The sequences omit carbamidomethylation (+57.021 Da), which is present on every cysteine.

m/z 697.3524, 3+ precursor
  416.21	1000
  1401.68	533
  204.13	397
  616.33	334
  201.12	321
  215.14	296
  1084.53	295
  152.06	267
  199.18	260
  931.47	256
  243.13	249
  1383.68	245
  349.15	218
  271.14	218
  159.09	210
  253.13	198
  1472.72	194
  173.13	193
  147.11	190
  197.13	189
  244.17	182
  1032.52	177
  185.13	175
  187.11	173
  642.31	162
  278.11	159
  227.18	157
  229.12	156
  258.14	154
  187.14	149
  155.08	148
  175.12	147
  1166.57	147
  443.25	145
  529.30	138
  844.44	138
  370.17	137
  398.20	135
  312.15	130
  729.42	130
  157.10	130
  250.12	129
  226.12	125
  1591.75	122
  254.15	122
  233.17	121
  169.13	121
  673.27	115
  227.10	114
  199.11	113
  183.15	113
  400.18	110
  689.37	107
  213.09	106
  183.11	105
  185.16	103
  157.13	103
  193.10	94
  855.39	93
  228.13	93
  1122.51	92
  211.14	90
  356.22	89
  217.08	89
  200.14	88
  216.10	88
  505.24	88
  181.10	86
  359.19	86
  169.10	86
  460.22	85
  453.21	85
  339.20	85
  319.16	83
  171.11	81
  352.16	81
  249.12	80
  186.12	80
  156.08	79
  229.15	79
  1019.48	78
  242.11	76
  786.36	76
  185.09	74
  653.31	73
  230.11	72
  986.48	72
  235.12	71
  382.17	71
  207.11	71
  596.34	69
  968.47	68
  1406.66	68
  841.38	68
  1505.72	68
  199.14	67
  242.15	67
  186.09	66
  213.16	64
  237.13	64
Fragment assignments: 147.11 (y1 +K), 204.13 (y2 +G), 319.16 (y3 +D), 416.21 (y4 +P), 529.30 (y5 +L), 616.33 (y6 +S), 729.42 (y7 +L), 844.44 (y8 +D), 931.47 (y9 +S), 1032.52 (y10 +T), 1401.68 (y14), 1472.72 (y15 +A), 157.10 (b2 +GV), 271.14 (b3 +N), 505.24 (b5 +YA), 186.12 (y2-H2O), 187.11 (y2-NH3), 398.20 (y4-H2O), 1383.68 (y14-H2O), 253.13 (b3-H2O), 226.12 (internal-APG), 242.11 (internal-PGS), 339.20 (internal-LAPG), 349.15 (internal-NYA), 370.17 (internal-PGSQ)
Best hit: GVNYALAPGSQTSDLSLPDGK (99%)
Modifications: none
Elemental formula: C90H144N24O33
Monoisotopic mass: 2089.0328 Da
Matched intensity: 38%
Cleavages seen: 15 of 20
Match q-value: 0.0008
Order not fixed by the main ion series: G1-V2, Y4-A5, P8-Q11

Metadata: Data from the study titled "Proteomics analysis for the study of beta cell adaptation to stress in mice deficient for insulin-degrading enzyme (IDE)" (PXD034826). Source species: Mus musculus. Experimental condition: strain: NOD; material: pancreatic islets. Proteins were subjected to digestion with trypsin. Instrument for these spectra: timsTOF. Peaks come from MaxQuant's processed lists, in which most multiply charged fragments are given as 1+.